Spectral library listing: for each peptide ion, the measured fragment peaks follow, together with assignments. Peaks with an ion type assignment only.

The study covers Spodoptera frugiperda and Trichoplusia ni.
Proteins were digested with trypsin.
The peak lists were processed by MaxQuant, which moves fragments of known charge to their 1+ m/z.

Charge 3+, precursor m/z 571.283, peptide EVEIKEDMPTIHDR
110.072 / 60.5 imm H, 171.113 / 10.2 internal PT-CO, 175.119 / 100.0 y1, 197.129 / 13.7 internal TI-H2O, 199.108 / 12.1 internal PT
201.123 / 85.7 a2, 211.108 / 23.6 b2-H2O, 214.105 / 12.7 y3 2+, 215.139 / 15.5 internal TI, 229.118 / 19.0 b2
245.076 / 11.0 internal ED, 251.150 / 12.5 internal IH, 290.145 / 16.2 y2, 340.151 / 14.2 b3-H2O, 355.162 / 10.5 internal KED-H2O
358.162 / 13.9 b3, 373.173 / 17.1 internal KED, 410.178 / 12.5 y3-NH3, 427.205 / 57.4 y3, 504.211 / 13.0 internal KEDM
540.291 / 43.3 y4, 641.337 / 43.6 y5, 720.376 / 21.3 y6-H2O, 738.391 / 99.9 y6, 825.399 / 21.8 b7-H2O
843.412 / 10.6 b7, 869.431 / 17.9 y7, 984.455 / 11.8 y8, 1113.496 / 14.3 y9, 1241.593 / 13.8 y10
Conf.: 99%

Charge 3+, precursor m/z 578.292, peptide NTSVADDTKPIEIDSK
129.102 / 100.0 y1-H2O, 130.086 / 14.2 y1-NH3, 147.113 / 25.9 y1, 166.086 / 12.5 y3-H2O 2+, 188.103 / 31.4 a2
198.087 / 7.7 b2-H2O, 199.071 / 10.2 b2-NH3, 216.098 / 29.8 b2, 216.132 / 8.4 y2-H2O, 234.145 / 53.5 y2
285.119 / 9.6 b3-H2O, 302.098 / 7.3 internal ADD, 340.187 / 14.9 internal PIE, 349.172 / 13.5 y3, 403.146 / 9.4 internal ADDT
453.271 / 5.8 internal PIEI, 462.257 / 9.3 y4, 568.298 / 10.2 internal PIEID, 591.300 / 10.2 y5, 801.435 / 67.5 y7
929.537 / 5.1 y8, 1030.582 / 6.7 y9, 1260.635 / 9.1 y11, 1331.671 / 19.6 y12
Conf.: 99%

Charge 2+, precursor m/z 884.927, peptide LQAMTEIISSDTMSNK
129.102 / 23.5 y1-H2O, 147.113 / 13.2 y1, 200.103 / 8.0 internal QA, 203.085 / 6.4 internal AM, 213.087 / 6.5 internal TE-H2O
225.123 / 25.0 b2-NH3, 231.097 / 11.3 internal TE, 233.095 / 6.7 internal MT, 242.150 / 100.0 b2, 261.156 / 13.4 y2
313.187 / 78.3 b3, 344.183 / 11.1 internal TEI, 348.187 / 30.7 y3, 433.174 / 8.7 internal AMTE, 475.224 / 7.1 internal MTEI
479.229 / 14.0 y4, 580.276 / 26.1 y5, 695.303 / 13.0 y6, 782.333 / 19.3 y7, 851.352 / 7.8 y8-H2O
869.366 / 57.3 y8, 982.450 / 46.6 y9, 1095.534 / 26.3 y10, 1224.580 / 17.1 y11, 1325.628 / 26.7 y12
1456.671 / 6.6 y13, 1527.699 / 18.0 y14
Conf.: 99%

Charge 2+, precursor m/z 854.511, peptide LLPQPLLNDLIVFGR
120.081 / 8.0 imm F, 175.119 / 4.9 y1, 183.149 / 10.9 internal LP-CO, 198.123 / 15.1 internal PQ-CO, 199.181 / 8.4 a2
211.144 / 9.8 internal LP, 213.159 / 1.1 internal IV, 226.119 / 50.5 internal PQ, 227.176 / 5.1 b2, 232.140 / 3.5 y2
324.228 / 2.2 b3, 339.202 / 2.5 internal LPQ, 379.209 / 4.3 y3, 436.256 / 2.4 internal LPQP, 478.278 / 7.8 y4
553.299 / 3.5 internal PLLND, 591.364 / 4.1 y5, 704.444 / 14.3 y6, 819.469 / 4.7 y7, 933.515 / 14.6 y8
1046.603 / 16.6 y9, 1239.720 / 1.6 y11-NH3, 1256.736 / 100.0 y11, 1366.778 / 5.5 y12-H2O, 1481.845 / 7.6 y13
Conf.: 99%